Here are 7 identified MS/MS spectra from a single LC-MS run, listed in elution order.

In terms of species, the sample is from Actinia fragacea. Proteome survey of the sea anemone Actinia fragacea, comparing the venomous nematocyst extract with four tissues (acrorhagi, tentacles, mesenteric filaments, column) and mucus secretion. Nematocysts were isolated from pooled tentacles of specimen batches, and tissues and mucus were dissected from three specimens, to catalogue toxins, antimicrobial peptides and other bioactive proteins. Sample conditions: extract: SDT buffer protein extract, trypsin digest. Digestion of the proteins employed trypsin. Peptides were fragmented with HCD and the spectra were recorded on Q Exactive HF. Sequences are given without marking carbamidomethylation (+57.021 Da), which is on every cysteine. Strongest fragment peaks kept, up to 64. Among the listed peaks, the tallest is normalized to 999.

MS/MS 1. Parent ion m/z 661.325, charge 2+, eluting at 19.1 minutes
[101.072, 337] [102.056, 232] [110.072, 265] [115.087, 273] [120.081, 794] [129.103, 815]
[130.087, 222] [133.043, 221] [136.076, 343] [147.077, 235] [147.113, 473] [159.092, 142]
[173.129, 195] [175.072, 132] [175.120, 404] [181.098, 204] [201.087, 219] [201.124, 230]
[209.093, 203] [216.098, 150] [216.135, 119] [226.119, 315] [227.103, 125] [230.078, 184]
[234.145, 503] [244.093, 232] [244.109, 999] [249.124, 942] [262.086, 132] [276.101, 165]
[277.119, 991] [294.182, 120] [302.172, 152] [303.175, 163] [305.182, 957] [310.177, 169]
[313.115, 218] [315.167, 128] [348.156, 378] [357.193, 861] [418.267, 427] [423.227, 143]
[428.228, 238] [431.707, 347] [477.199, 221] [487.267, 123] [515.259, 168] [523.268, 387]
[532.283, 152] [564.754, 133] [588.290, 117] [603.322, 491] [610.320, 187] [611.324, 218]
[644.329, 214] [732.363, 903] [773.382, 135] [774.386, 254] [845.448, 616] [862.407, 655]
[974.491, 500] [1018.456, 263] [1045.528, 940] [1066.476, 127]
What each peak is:
y1+ 175.120
y4+ 532.283
y5+ 603.322
y6+ 732.363
y7+ 845.448
y7++ 423.227
y8+ 974.491
y9+ 1045.528
y9++ 523.268
b2+ 277.119
b3+ 348.156
b4+ 477.199
y4-NH3+ 515.259
a2+ 249.124
immonium E 102.056
immonium F 120.081
Hits:
  FEAEIEANKDR [secure]

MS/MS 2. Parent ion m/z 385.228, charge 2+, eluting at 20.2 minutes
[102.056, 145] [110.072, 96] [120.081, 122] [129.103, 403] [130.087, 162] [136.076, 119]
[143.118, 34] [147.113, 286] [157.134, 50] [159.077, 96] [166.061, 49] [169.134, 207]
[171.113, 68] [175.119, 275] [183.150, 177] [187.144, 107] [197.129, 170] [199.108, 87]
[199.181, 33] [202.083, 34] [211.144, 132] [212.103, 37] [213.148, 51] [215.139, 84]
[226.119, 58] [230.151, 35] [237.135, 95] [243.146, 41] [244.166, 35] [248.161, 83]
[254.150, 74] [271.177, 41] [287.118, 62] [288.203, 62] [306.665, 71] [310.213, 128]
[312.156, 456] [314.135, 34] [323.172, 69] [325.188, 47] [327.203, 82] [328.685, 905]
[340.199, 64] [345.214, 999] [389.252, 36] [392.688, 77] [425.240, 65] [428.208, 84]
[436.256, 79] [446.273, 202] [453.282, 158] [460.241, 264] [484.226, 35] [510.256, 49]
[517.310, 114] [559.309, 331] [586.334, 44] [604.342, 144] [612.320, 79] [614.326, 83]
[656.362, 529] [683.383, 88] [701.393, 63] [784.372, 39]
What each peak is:
y1+ 147.113
y2+ 248.161
y3+ 345.214
y4+ 460.241
y5+ 559.309
y6+ 656.362
y6++ 328.685
b2+ 211.144
b3+ 310.213
b4+ 425.240
y1-H2O+ 129.103
y1-NH3+ 130.087
y2-H2O+ 230.151
y3-H2O+ 327.203
a2+ 183.150
internal PV-CO 169.134
internal PT-CO 171.113
internal PV 197.129
internal PT 199.108
internal PVD 312.156
internal DPT 314.135
internal PVDPT 510.256
Hits:
  LPVDPTK [secure]

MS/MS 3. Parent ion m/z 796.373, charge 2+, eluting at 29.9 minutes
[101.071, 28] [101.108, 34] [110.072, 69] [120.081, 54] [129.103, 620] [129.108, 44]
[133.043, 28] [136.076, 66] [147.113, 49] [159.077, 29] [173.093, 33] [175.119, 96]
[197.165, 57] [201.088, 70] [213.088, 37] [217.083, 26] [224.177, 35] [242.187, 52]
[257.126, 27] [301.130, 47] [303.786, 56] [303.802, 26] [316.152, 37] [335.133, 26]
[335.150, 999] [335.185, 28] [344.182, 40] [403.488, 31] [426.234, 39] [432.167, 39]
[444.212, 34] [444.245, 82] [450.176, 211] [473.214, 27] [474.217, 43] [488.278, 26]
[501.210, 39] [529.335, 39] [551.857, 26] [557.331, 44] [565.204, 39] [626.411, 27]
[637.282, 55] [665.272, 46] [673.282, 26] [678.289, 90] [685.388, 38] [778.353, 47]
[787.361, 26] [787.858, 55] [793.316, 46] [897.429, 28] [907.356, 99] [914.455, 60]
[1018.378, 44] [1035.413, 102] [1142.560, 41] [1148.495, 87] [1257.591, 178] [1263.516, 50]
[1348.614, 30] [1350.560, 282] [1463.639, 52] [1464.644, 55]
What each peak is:
y1+ 175.119
y2+ 335.150
y3+ 450.176
y4+ 565.204
y5+ 678.289
y6+ 793.316
y7+ 907.356
y8+ 1035.413
y9+ 1148.495
y10+ 1263.516
y11+ 1350.560
y12+ 1463.639
b2+ 242.187
b4+ 444.245
b5+ 557.331
b6+ 685.388
b8+ 914.455
b10+ 1142.560
b11+ 1257.591
y3-H2O+ 432.167
y8-NH3+ 1018.378
b2-H2O+ 224.177
b4-H2O+ 426.234
b8-NH3+ 897.429
a1+ 101.108
a5+ 529.335
precursor-H2O++ 787.361
precursor-NH3++ 787.858
internal ISD 316.152
internal SDLQ 444.212
immonium Q 101.071
immonium C(cam) 133.043
y12+ iso1 1464.644
Hits:
  KISDLQNDLDN[Deamidated]CR [secure]

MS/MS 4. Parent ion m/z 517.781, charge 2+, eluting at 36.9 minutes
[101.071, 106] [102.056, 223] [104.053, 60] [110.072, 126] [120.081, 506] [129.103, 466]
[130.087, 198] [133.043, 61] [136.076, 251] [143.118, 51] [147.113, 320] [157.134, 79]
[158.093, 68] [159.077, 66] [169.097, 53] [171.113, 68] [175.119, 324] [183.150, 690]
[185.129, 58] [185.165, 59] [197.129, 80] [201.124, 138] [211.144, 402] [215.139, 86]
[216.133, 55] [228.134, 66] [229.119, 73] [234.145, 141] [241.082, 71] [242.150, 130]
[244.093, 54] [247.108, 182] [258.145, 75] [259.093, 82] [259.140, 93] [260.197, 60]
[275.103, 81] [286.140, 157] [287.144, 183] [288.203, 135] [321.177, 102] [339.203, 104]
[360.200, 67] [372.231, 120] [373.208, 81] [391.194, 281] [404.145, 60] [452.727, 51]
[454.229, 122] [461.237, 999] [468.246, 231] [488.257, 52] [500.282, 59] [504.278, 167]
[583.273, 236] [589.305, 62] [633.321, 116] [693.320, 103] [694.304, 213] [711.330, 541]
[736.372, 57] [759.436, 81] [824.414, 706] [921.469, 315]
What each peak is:
y1+ 147.113
y2+ 234.145
y3+ 321.177
y4+ 468.246
y5+ 583.273
y6+ 711.330
y7+ 824.414
y8+ 921.469
y8++ 461.237
b2+ 211.144
y1-H2O+ 129.103
y1-NH3+ 130.087
y2-H2O+ 216.133
y6-H2O+ 693.320
y6-NH3+ 694.304
y8-NH3++ 452.727
a2+ 183.150
internal LQ 242.150
internal QD 244.093
internal PLQ 339.203
internal PLQD 454.229
immonium Q 101.071
immonium F 120.081
Hits:
  LPLQDFSSK [secure]

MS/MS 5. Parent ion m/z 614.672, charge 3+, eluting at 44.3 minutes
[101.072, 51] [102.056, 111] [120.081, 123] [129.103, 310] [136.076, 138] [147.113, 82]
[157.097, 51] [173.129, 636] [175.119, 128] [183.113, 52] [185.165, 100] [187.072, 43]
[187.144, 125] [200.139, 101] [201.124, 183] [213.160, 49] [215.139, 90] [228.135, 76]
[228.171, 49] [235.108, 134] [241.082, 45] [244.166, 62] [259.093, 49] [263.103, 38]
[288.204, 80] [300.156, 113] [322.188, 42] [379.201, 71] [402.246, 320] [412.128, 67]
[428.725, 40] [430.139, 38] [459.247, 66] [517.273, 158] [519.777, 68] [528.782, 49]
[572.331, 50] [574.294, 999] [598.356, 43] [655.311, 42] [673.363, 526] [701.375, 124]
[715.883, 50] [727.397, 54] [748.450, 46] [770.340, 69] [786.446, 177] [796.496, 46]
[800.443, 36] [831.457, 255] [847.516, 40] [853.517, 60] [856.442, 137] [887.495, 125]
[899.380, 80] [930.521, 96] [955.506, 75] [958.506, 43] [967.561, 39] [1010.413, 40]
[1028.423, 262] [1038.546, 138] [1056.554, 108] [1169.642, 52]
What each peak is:
y1+ 175.119
y2+ 288.204
y3+ 402.246
y4+ 517.273
y5+ 574.294
y6+ 673.363
y7+ 786.446
y8+ 887.495
b2+ 228.171
b5+ 598.356
b6+ 727.397
b7+ 856.442
b7++ 428.725
b8+ 955.506
b9+ 1056.554
b9++ 528.782
b10+ 1169.642
b9-H2O+ 1038.546
b9-H2O++ 519.777
internal VG-CO 129.103
internal VG 157.097
internal VT-CO 173.129
internal VT-H2O 183.113
internal LV-CO 185.165
internal TL-CO 187.144
internal NL-CO 200.139
internal VT 201.124
internal LV 213.160
internal TL 215.139
internal NL 228.135
internal EE-H2O 241.082
internal EE 259.093
immonium Q 101.072
immonium E 102.056
Hits:
  VKQLEEEVTLVGN[Deamidated]NLR [probable]

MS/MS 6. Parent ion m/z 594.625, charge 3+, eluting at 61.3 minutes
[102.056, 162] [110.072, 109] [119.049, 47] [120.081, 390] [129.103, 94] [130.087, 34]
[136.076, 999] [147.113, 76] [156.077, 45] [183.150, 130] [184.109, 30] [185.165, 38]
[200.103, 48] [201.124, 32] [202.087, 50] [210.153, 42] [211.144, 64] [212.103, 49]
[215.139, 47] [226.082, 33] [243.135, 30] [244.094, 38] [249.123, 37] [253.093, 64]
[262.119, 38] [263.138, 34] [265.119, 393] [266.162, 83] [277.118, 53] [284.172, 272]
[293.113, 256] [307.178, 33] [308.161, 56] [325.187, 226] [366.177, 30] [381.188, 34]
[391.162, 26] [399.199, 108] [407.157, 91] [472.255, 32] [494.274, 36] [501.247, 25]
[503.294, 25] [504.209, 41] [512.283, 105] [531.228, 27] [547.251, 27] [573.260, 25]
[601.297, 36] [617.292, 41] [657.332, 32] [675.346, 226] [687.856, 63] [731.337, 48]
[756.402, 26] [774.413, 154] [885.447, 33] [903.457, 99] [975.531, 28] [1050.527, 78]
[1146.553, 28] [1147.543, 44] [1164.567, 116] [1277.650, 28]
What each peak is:
y1+ 147.113
y2+ 284.172
y3+ 399.199
y3++ 200.103
y4+ 512.283
y5+ 675.346
y6+ 774.413
y7+ 903.457
y8+ 1050.527
y9+ 1164.567
y10+ 1277.650
y11++ 687.856
b2+ 293.113
b3+ 407.157
b4+ 504.209
b5+ 617.292
b6+ 731.337
y1-H2O+ 129.103
y1-NH3+ 130.087
y2-H2O+ 266.162
y3-H2O+ 381.188
y4-H2O+ 494.274
y7-H2O+ 885.447
y9-H2O+ 1146.553
y9-NH3+ 1147.543
a2+ 265.119
internal PL-CO 183.150
internal NP-CO 184.109
internal PL 211.144
internal NP 212.103
internal EN-H2O 226.082
internal EN 244.094
internal FE-CO 249.123
internal N[Deamidated]H 253.093
internal NF 262.119
internal VY 263.138
internal FE 277.118
internal NPL 325.187
internal IN[Deamidated]H 366.177
internal NFE 391.162
internal PLNF 472.255
internal PLNFE 601.297
immonium E 102.056
immonium H 110.072
immonium F 120.081
immonium Y 136.076
Hits:
  YENPLNFEVYIN[Deamidated]HK at M+1 [probable]

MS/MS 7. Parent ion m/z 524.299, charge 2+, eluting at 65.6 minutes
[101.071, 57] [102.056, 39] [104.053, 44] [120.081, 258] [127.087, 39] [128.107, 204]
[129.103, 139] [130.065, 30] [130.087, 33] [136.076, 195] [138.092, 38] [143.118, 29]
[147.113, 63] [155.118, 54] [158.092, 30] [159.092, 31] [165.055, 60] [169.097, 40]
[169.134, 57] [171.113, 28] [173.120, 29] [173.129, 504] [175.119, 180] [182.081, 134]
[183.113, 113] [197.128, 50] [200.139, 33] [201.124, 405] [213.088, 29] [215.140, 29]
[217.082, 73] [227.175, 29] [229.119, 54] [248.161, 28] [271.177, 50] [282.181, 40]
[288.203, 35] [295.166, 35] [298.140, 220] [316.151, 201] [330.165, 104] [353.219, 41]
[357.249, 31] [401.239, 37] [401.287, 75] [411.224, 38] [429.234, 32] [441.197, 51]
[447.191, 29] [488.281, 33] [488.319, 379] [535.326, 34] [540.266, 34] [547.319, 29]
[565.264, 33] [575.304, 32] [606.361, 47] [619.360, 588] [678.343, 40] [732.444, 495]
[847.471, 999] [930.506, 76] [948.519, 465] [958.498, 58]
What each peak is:
y1+ 175.119
y2+ 288.203
y3+ 401.287
y5+ 619.360
y6+ 732.444
y7+ 847.471
b2+ 201.124
b3+ 316.151
b4+ 429.234
y1-NH3+ 158.092
y2-NH3+ 271.177
b2-H2O+ 183.113
b3-H2O+ 298.140
b4-H2O+ 411.224
a2+ 173.129
a4+ 401.239
internal IL 227.175
internal DL 229.119
internal DLAM[Oxidation] 447.191
immonium M 104.053
Hits:
  LSDLAM[Oxidation]ILR [secure]